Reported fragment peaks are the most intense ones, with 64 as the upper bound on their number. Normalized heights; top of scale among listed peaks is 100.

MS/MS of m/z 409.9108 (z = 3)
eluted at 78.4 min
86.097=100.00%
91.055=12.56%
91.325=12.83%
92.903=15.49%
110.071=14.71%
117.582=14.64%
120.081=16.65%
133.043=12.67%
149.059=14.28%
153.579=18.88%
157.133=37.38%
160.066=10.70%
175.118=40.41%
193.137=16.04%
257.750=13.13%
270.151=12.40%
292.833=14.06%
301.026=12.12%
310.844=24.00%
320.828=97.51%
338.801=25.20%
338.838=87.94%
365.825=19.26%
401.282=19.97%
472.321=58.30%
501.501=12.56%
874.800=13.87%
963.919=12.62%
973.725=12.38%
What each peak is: 86.097 is Imm-L/I, 133.043 is Imm-C(cam), 157.133 is a2, 175.118 is y1, 401.282 is y3, 472.321 is y4
Match: ALQAC[Carbamidomethyl]VLALIR, 0.90
PTMs: carbamidomethylation on C5
Intensity explained: 35%
Backbone bonds with an ion: 3 of 10
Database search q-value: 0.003
Protein match: Phosphoribosylformylglycinamidine synthase subunit PurL (purL, A0A0K2G9U4)
Location: 608-618
Organism: Nitrospira moscoviensis
Observed mass: 1226.711 Da
Order taken from the database: A1-L7

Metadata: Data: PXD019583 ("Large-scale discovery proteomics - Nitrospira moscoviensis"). The sample under study is from Nitrospira moscoviensis. Conditions of this sample: run type: fraction series; strain: M-1; genome: NZ_CP011801.1; material: cells; medium: NOB mineral salts medium with nitrite; setting: membrane bioreactor, steady state; extract: soluble protein fraction, high pH reversed-phase fractionated; fraction: high pH fraction 8. The digest was prepared with trypsin. Mass spectrometer: Q Exactive.